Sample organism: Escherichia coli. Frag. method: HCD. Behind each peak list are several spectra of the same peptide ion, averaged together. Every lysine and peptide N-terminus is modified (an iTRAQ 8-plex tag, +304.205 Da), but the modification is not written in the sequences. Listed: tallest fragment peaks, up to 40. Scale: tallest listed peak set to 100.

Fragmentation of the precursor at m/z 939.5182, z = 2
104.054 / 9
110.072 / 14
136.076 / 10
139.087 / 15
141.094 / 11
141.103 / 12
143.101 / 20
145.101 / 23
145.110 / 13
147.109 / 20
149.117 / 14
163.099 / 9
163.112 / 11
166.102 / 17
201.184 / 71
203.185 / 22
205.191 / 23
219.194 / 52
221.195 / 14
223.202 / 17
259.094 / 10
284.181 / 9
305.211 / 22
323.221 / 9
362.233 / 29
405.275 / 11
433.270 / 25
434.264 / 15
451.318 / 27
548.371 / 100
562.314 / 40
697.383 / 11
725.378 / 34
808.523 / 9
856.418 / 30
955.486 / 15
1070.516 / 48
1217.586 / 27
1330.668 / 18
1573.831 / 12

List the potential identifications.
GAEYMVDFLPK
Confidence: 99%
Alternatives: none

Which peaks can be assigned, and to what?
* 104.05 = imm M
* 136.08 = imm Y
* 305.21 = tag ion
* 362.23 = b1
* 405.28 = a2
* 433.27 = b2
* 451.32 = y1
* 548.37 = y2
* 562.31 = b3
* 697.38 = a4
* 725.38 = b4
* 808.52 = y4
* 856.42 = b5
* 955.49 = b6
* 1070.52 = b7
* 1217.59 = b8
* 1330.67 = b9

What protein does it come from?
Nitrogen regulatory protein P-II 1 (glnB, P0A9Z1), residues 48 to 58.